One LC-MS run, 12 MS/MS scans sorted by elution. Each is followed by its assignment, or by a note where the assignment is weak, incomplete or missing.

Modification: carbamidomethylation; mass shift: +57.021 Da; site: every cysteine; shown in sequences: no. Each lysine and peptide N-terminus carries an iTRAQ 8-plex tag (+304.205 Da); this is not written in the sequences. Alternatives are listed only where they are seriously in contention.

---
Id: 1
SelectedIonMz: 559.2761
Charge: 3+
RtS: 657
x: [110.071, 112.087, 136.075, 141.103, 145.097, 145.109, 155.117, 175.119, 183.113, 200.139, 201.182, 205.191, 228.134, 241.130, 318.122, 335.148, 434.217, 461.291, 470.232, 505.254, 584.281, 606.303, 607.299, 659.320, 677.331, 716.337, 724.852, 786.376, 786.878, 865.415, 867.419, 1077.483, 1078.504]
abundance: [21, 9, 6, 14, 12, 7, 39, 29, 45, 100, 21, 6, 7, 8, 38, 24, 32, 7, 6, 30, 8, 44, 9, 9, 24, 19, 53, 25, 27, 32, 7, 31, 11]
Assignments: -
Candidate peptides: unknown

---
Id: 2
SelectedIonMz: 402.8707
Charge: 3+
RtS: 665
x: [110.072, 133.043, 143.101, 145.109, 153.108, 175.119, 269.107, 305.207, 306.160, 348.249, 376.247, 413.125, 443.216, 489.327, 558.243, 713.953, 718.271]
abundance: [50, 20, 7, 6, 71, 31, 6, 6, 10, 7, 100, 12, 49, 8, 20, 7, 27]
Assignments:
* 175.119 = y1 +R
* 306.160 = y2 +M
* 443.216 = y3 +H
* 558.243 = y4 +D
* 718.271 = y5 +C
* 376.247 = b1 +A
* 489.327 = b2 +I
* 348.249 = a1
* 269.107 = internal HM
* 413.125 = internal CDH
* 110.072 = immonium H
* 133.043 = immonium C(cam)
Candidate peptides:
- AICDHMR 0.95
Calculated monoisotopic mass: 1205.5952 Da | Precursor error: -4.1 ppm | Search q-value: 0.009 | Order not fixed by the main ion series: none

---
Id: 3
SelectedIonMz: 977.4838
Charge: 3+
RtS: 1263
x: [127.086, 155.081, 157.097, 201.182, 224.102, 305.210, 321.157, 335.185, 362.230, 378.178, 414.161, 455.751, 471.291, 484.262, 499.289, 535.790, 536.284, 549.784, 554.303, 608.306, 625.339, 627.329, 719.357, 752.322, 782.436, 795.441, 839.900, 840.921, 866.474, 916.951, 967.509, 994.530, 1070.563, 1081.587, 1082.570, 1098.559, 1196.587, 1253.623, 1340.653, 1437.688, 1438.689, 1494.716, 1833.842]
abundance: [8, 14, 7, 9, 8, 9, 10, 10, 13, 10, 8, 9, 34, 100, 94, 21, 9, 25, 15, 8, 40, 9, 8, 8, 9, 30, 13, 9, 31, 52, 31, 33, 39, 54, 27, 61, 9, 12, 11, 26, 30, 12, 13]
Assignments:
* 554.303 = y6
* 625.339 = y7 +A
* 795.441 = y9 +GI
* 866.474 = y10 +A
* 994.530 = y12 +GA
* 1081.587 = y13 +S
* 1196.587 = y14 +D
* 1253.623 = y15 +G
* 1340.653 = y16 +S
* 1437.688 = y17 +P
* 719.357 = y17++
* 1494.716 = y18 +G
* 839.900 = y20++ +PS
* 916.951 = y22++ +PG
* 362.230 = b1 +G
* 499.289 = b2 +H
* 335.185 = b4++ +P[+15.9949]G
* 782.436 = b5 +L
* 455.751 = b6++ +Q
* 967.509 = b7 +G
* 484.262 = b7++
* 1098.559 = b8 +M
* 549.784 = b8++
* 608.306 = y7-NH3
* 471.291 = a2
* 1070.563 = a8
* 127.086 = internal PG-CO
* 155.081 = internal PG
* 305.210 = cleaved tag
* 1438.689 = y17 13C
Candidate peptides:
- GHP[+15.9949]GLQGMPGPSGPSGDSGAAGIAGPAGPR 0.99
Calculated monoisotopic mass: 2929.4408 Da | Precursor error: -3.8 ppm | Order not fixed by the main ion series: P3-G4, P9-G10, P11-S12, G19-A20, G22-I23, G25-R30

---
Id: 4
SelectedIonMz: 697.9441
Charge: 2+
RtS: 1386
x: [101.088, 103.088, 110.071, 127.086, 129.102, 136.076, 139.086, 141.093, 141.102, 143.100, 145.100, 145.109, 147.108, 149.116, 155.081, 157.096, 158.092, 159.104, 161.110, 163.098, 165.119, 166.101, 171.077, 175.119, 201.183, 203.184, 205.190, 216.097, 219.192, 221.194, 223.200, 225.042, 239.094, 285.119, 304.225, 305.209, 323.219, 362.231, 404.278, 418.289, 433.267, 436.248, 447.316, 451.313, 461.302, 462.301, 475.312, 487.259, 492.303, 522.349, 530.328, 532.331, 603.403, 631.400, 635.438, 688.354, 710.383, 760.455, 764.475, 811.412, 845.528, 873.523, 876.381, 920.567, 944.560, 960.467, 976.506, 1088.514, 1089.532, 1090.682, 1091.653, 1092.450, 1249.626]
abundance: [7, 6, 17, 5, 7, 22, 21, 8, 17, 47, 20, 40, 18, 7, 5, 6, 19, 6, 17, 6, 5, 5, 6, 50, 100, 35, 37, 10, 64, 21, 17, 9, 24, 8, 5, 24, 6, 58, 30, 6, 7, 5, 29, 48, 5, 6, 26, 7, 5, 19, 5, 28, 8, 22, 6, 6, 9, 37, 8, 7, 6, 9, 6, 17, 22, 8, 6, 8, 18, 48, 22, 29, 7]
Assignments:
* 451.313 = y1 +K
* 522.349 = y2 +A
* 635.438 = y3 +I
* 764.475 = y4 +E
* 920.567 = y6 +GV
* 362.231 = b1 +G
* 475.312 = b2 +L
* 532.331 = b3 +G
* 631.400 = b4 +V
* 873.523 = b6 +EI
* 944.560 = b7 +A
* 845.528 = y5-H2O
* 447.316 = a2
* 603.403 = a4
* 305.209 = cleaved tag
Candidate peptides:
- GLGVEIAK 0.95
Calculated monoisotopic mass: 1393.8754 Da | Precursor error: -1.3 ppm | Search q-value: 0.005 | Order not fixed by the main ion series: none

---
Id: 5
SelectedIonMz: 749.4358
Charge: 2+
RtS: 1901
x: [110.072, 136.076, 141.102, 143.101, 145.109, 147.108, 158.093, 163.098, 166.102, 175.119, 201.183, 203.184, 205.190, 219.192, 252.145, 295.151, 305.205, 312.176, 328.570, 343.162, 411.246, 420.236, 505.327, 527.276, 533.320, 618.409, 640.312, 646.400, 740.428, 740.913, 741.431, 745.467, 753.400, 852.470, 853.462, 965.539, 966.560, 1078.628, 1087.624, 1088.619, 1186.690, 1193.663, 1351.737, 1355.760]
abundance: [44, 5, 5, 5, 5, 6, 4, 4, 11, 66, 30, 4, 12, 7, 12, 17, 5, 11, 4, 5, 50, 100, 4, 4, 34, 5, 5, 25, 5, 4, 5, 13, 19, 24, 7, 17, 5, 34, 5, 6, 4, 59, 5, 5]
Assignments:
* 175.119 = y1 +R
* 312.176 = y2 +H
* 411.246 = y3 +V
* 640.312 = y5 +ND
* 753.400 = y6 +L
* 852.470 = y7 +V
* 965.539 = y8 +I
* 1078.628 = y9 +L
* 420.236 = b1 +D
* 533.320 = b2 +L
* 646.400 = b3 +I
* 745.467 = b4 +V
* 1087.624 = b7 +LND
* 1186.690 = b8 +V
* 158.093 = y1-NH3
* 295.151 = y2-NH3
* 505.327 = a2
* 618.409 = a3
* 740.428 = prec-H2O++
* 740.913 = prec-NH3++
* 110.072 = immonium H
* 1088.619 = b7 13C
Candidate peptides:
- DLIVLNDVHR 0.99
Calculated monoisotopic mass: 1496.8618 Da | Precursor error: -3.2 ppm | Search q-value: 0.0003 | Order not fixed by the main ion series: N6-D7

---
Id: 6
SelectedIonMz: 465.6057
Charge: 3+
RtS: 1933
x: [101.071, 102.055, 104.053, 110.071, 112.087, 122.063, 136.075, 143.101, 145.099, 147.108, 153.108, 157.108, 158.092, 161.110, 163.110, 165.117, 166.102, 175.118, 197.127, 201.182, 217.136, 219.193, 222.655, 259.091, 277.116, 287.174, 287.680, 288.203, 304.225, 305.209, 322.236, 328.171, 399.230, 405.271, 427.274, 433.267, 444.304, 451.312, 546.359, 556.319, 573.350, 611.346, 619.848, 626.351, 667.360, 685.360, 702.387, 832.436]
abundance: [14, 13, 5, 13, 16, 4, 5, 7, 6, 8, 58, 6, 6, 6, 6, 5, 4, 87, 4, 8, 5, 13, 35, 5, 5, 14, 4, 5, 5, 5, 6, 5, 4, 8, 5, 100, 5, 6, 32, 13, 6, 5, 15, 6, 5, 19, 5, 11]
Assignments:
* 175.118 = y1 +R
* 444.304 = y3 +LR
* 222.655 = y3++
* 573.350 = y4 +E
* 287.174 = y4++
* 702.387 = y5 +E
* 433.267 = b1 +Q
* 546.359 = b2 +L
* 157.108 = y1-H2O
* 158.092 = y1-NH3
* 427.274 = y3-NH3
* 556.319 = y4-NH3
* 685.360 = y5-NH3
* 832.436 = y6-NH3
* 405.271 = a1
* 259.091 = internal EE
* 277.116 = internal FE
* 101.071 = immonium Q
* 102.055 = immonium E
* 112.087 = immonium R-NH3
* 305.209 = cleaved tag
Candidate peptides:
- QLFEELRR 0.90
Calculated monoisotopic mass: 1393.7985 Da | Precursor error: -2.3 ppm | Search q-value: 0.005 | Order not fixed by the main ion series: L6-R7

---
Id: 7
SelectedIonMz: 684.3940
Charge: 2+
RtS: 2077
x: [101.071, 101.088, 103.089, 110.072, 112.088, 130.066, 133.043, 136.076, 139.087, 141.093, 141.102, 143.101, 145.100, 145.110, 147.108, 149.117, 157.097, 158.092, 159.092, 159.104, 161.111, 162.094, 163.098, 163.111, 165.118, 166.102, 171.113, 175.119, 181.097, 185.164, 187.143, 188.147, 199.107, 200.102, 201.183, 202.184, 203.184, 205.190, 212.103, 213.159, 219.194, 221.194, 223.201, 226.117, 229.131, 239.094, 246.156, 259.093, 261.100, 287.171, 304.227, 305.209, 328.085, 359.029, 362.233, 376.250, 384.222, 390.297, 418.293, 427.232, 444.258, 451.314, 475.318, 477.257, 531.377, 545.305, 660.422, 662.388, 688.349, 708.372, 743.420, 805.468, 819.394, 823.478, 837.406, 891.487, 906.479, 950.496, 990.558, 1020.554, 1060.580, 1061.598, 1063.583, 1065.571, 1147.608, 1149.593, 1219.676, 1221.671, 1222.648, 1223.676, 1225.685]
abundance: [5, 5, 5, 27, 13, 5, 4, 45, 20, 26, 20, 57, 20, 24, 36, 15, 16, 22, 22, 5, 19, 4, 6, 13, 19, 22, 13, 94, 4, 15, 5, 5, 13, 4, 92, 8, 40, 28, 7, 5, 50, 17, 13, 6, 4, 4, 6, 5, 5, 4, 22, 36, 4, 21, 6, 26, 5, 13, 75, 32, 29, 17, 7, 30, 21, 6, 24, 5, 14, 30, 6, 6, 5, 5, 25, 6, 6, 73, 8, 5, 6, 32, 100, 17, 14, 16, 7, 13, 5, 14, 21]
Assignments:
* 175.119 = y1 +R
* 246.156 = y2 +A
* 444.258 = y4 +PT
* 545.305 = y5 +T
* 708.372 = y6 +Y
* 837.406 = y7 +E
* 950.496 = y8 +L
* 418.293 = b1 +L
* 531.377 = b2 +L
* 660.422 = b3 +E
* 823.478 = b4 +Y
* 158.092 = y1-NH3
* 229.131 = y2-NH3
* 427.232 = y4-NH3
* 819.394 = y7-H2O
* 805.468 = b4-H2O
* 390.297 = a1
* 112.088 = immonium R-NH3
* 136.076 = immonium Y
Candidate peptides:
- LLEYTPTAR 0.95
Calculated monoisotopic mass: 1366.7763 Da | Precursor error: -2.1 ppm | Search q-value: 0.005 | Order not fixed by the main ion series: P6-T7

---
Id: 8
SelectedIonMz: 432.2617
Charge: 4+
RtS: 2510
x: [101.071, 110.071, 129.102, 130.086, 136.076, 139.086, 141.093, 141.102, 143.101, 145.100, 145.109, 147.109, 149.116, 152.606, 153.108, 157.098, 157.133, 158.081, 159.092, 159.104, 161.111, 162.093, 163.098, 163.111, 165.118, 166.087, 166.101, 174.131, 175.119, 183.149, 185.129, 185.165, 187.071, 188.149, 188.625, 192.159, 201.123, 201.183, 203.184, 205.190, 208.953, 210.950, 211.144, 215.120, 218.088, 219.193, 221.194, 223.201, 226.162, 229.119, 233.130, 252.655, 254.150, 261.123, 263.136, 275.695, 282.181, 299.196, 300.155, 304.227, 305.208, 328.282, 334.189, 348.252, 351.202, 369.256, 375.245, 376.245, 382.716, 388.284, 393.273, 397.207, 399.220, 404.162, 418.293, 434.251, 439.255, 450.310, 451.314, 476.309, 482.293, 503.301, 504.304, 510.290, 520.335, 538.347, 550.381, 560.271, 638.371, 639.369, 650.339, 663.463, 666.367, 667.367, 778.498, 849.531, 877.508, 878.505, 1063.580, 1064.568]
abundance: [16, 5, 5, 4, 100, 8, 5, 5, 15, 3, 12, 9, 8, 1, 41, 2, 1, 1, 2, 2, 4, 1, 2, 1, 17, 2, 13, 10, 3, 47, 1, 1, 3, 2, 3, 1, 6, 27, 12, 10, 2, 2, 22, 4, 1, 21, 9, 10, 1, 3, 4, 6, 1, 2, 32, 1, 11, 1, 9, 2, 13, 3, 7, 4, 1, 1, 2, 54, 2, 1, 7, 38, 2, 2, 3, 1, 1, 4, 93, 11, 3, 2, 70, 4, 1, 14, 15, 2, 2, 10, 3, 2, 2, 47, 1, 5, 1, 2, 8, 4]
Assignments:
* 451.314 = y1 +K
* 226.162 = y1++
* 550.381 = y2 +V
* 275.695 = y2++
* 663.463 = y3 +L
* 778.498 = y4 +D
* 849.531 = y5 +A
* 376.245 = b1 +A
* 504.304 = b2 +Q
* 667.367 = b3 +Y
* 877.508 = b5 +PI
* 1063.580 = b7 +AD
* 650.339 = b3-NH3
* 348.252 = a1
* 476.309 = a2
* 639.369 = a3
* 157.133 = internal IA-CO
* 183.149 = internal PI-CO
* 185.129 = internal IA
* 187.071 = internal AD
* 201.123 = internal DL-CO
* 211.144 = internal PI
* 229.119 = internal DL
* 261.123 = internal YP
* 282.181 = internal PIA
* 300.155 = internal IAD
* 397.207 = internal PIAD
* 399.220 = internal ADLV
* 510.290 = internal PIADL
* 101.071 = immonium Q
* 136.076 = immonium Y
* 305.208 = cleaved tag
* 878.505 = b5 13C
Candidate peptides:
- AQYPIADLVK 0.99
Calculated monoisotopic mass: 1725.0286 Da | Precursor error: -6.3 ppm | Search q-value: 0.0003 | Order not fixed by the main ion series: P4-I5

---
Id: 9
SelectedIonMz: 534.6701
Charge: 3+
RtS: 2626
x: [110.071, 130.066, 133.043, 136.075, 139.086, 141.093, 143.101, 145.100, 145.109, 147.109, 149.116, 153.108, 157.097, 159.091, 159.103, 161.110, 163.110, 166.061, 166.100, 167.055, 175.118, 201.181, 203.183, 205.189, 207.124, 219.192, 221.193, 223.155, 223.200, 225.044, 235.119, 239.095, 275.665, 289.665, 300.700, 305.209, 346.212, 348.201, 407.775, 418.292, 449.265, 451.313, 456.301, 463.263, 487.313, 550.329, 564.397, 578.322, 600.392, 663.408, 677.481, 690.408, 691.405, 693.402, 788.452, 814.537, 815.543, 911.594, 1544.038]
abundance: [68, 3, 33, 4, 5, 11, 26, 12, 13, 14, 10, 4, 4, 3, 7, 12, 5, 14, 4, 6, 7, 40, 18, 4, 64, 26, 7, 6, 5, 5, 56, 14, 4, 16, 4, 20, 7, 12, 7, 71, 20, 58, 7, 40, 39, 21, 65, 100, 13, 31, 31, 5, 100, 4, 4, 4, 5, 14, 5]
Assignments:
* 451.313 = y1 +K
* 564.397 = y2 +L
* 677.481 = y3 +L
* 814.537 = y4 +H
* 407.775 = y4++
* 911.594 = y5 +P
* 456.301 = y5++
* 346.212 = b3++ +MVR
* 463.263 = b5++ +PH
* 348.201 = internal PHL
* 110.071 = immonium H
* 305.209 = cleaved tag
Candidate peptides:
- MVRPHLLK 0.55
- anything else 0.45

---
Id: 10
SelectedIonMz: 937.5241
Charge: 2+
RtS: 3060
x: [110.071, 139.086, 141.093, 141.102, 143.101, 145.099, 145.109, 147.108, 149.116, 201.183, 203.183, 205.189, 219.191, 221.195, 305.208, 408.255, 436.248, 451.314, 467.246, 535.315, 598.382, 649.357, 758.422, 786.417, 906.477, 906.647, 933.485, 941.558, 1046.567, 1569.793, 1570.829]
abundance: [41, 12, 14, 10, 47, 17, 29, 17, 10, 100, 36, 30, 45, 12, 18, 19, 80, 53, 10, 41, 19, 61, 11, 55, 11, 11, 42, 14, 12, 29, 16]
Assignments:
* 451.314 = y1 +K
* 598.382 = y2 +F
* 941.558 = y5 +ITE
* 436.248 = b1 +M
* 535.315 = b2 +V
* 649.357 = b3 +N
* 786.417 = b4 +H
* 933.485 = b5 +F
* 467.246 = b5++
* 1046.567 = b6 +I
* 408.255 = a1
* 758.422 = a4
* 110.071 = immonium H
* 305.208 = cleaved tag
Candidate peptides:
- MVNHFITEFK 0.99
Calculated monoisotopic mass: 1873.0381 Da | Precursor error: -2.4 ppm | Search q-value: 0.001 | Order not fixed by the main ion series: T7-E8

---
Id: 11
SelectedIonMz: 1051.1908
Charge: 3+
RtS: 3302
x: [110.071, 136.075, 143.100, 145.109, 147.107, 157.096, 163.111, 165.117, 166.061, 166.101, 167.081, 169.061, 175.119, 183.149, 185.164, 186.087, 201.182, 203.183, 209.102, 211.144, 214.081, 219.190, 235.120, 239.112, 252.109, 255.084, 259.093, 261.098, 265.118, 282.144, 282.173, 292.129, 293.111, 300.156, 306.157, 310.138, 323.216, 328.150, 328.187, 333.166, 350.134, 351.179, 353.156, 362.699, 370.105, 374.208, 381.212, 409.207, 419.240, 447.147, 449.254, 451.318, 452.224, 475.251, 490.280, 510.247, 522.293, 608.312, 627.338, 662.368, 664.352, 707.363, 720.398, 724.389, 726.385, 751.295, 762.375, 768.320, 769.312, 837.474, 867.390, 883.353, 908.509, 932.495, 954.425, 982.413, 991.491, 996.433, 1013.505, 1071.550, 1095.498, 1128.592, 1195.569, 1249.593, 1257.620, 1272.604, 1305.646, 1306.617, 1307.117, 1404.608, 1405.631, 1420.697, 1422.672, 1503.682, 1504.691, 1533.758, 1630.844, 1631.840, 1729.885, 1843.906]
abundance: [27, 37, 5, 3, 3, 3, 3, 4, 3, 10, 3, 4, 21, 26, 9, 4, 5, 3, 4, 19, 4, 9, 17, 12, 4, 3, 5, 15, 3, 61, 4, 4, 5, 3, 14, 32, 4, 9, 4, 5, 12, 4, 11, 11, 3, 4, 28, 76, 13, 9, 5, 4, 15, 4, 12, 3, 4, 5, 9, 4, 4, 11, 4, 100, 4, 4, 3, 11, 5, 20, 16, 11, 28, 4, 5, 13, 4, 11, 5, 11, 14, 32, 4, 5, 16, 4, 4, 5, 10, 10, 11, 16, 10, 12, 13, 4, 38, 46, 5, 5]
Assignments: -
Candidate peptides: no peptide assigned

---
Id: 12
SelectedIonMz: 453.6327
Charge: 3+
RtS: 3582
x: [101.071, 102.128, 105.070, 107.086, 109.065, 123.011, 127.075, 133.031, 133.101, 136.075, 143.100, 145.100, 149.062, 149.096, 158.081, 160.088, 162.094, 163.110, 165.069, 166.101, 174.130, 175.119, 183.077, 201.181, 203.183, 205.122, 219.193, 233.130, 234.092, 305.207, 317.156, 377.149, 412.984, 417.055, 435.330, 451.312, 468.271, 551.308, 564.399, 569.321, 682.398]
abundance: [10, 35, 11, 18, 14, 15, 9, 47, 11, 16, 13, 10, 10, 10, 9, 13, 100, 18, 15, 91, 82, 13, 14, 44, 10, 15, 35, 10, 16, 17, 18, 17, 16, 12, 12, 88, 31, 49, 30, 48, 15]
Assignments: -
Candidate peptides: no peptide assigned

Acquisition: The protease here was trypsin. MS used: Q Exactive.